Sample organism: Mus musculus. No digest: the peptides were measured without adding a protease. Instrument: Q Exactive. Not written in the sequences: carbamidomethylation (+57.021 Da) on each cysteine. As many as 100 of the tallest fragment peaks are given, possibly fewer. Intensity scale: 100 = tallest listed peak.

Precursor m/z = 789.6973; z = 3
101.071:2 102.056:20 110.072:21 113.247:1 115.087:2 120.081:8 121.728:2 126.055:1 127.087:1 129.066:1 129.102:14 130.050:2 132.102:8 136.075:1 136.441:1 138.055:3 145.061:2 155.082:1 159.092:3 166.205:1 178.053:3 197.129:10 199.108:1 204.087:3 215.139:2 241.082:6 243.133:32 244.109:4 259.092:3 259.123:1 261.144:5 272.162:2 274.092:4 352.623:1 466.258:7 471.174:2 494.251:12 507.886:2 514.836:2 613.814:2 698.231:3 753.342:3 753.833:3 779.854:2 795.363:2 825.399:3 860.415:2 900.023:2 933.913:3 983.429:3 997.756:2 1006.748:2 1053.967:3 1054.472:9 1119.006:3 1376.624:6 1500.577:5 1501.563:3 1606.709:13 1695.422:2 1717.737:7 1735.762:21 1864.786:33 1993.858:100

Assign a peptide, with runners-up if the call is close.
* GWLHPEDRGQAEETEEELEI, confident, 99%

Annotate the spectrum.
y1 (132.10); y2 (261.14); b2 (244.11); b4 (494.25); b12 (1376.62); b13(2+) (753.34); b14 (1606.71); b15 (1735.76); b16 (1864.79); b17 (1993.86); b18(2+) (1053.97); y2-18 (243.13); b14-17(2+) (795.36); b15-18 (1717.74); a4 (466.26); int EE-18 (241.08); int EE (259.09); Imm-Q (101.07); Imm-E (102.06); Imm-H (110.07); Imm-W (159.09)

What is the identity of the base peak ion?
m/z 1993.858 corresponds to b17, i.e. the first 17 residues (GWLHPEDRGQAEETEEE), charge 1+.

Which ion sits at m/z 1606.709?
The ion b14 accounts for m/z 1606.709: the first 14 residues (GWLHPEDRGQAEET), charge 1+.